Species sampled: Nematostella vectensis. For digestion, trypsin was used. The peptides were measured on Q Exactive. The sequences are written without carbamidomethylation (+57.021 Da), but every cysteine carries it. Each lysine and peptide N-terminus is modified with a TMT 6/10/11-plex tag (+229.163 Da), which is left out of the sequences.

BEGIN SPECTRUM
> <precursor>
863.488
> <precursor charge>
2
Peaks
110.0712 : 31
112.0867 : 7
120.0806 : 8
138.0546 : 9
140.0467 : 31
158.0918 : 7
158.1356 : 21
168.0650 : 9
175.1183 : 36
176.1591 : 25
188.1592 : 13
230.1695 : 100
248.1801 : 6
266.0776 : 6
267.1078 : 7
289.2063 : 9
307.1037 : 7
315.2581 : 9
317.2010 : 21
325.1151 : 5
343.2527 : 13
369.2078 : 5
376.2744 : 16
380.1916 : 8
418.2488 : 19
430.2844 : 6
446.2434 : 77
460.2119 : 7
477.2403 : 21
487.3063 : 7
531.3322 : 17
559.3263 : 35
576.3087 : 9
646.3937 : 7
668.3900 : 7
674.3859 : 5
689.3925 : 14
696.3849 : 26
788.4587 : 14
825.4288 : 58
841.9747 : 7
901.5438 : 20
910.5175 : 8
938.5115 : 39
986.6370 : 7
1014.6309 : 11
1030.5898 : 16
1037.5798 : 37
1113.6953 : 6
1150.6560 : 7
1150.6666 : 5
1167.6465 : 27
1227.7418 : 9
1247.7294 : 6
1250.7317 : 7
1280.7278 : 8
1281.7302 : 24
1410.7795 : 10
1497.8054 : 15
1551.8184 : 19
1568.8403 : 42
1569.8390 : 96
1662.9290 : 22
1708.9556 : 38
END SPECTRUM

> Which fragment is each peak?
y1 = 175.1183, y5 = 477.2403, y6 = 576.3087, y7 = 689.3925, y8 = 788.4587, y9 = 901.5438, y10 = 1030.5898, y11 = 1167.6465, y12 = 1280.7278, b1 = 317.2010, b2 = 446.2434, b3 = 559.3263, b4 = 696.3849, b5 = 825.4288, b6 = 938.5115, b7 = 1037.5798, b8 = 1150.6666, y1-NH3 = 158.0918, y5-NH3 = 460.2119, a1 = 289.2063, a2 = 418.2488, a3 = 531.3322, a4 = 668.3900, a6 = 910.5175, internal-HE = 267.1078, internal-EIH = 380.1916, immonium H = 110.0712, immonium R-NH3 = 112.0867, intact tag = 230.1695

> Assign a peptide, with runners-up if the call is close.
SEIHEIVLVGGSTR, 0.99